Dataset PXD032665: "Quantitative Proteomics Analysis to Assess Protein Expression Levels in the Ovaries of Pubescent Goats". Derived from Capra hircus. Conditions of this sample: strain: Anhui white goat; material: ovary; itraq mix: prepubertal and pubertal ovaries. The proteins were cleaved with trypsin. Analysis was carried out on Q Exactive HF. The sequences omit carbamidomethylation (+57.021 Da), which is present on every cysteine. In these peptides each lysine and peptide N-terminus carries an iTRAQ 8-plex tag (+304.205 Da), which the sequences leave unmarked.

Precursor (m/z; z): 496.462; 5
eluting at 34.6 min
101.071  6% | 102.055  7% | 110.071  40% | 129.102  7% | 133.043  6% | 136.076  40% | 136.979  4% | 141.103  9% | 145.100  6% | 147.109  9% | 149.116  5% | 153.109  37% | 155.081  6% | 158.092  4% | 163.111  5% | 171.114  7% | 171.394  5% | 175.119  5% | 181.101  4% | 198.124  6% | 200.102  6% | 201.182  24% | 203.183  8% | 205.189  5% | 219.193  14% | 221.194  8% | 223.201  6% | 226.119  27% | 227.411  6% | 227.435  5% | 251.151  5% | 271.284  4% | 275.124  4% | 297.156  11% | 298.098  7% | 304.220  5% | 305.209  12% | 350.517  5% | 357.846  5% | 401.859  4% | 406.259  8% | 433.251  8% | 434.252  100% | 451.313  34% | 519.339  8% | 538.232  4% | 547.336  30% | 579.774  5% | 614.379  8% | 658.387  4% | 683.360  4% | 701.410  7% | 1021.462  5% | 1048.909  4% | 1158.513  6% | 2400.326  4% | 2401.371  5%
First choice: ELPQAAGVLHHCCSYK
Match probability: 0.90
Molecular formula: C94[13C]14H172N30[15N]2O30S2; Monoisotopic mass: 2477.2769 Da; Share of listed intensity explained: 59%; Protein: Amine oxidase (LOC102169793, A0A452F378); Position in protein: 186-201; Protein's organism: Capra hircus; Measured neutral mass: 2477.274 Da; Residues the ladder does not order: P3-H10
Matched peaks: 434.252 b1+; 136.076 Imm-Y; 110.071 Imm-H; 451.313 y1+; 547.336 b2+; 226.119 internal PQ; 305.209 cleaved tag; 297.156 internal PQA; 614.379 y2+; 406.259 a1+; 519.339 a2+; 102.055 Imm-E; 701.410 y3+; 1158.513 y6+; 101.071 Imm-Q; 200.102 internal QA; 133.043 Imm-C(cam); 198.124 internal PQ-CO; 579.774 y6++; 1021.462 y5+; 275.124 internal HH